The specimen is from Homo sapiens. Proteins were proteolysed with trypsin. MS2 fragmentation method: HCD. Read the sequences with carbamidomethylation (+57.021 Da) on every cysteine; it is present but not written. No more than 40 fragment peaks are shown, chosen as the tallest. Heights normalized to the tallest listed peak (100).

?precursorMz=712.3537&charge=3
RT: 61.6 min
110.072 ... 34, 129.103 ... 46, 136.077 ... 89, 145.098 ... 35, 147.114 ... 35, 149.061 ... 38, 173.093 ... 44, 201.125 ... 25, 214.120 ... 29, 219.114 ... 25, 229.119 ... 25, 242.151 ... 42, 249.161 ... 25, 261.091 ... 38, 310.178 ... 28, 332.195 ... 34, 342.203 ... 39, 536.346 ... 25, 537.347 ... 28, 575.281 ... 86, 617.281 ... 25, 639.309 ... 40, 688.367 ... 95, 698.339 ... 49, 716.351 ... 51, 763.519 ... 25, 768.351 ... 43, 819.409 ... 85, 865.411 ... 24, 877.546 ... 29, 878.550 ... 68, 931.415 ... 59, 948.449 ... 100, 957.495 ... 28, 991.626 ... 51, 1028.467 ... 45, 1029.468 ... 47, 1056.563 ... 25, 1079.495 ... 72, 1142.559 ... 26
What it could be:
#1 TALDDTVLQVMEMINENAK (confident)
Modifications: none | Elemental formula: C89H151N23O33S2 | Error: +5.0 ppm | Matched intensity: 53%
Fragment ions:
147.114 → y1
332.195 → y3
575.281 → y5
688.367 → y6
819.409 → y7
948.449 → y8
1079.495 → y9
173.093 → b2
617.281 → b6
716.351 → b7
957.495 → b9
1056.563 → b10
129.103 → y1-H2O
201.125 → y2-NH3
698.339 → b7-H2O
145.098 → a2
229.119 → int LD
242.151 → int LQ
261.091 → int ME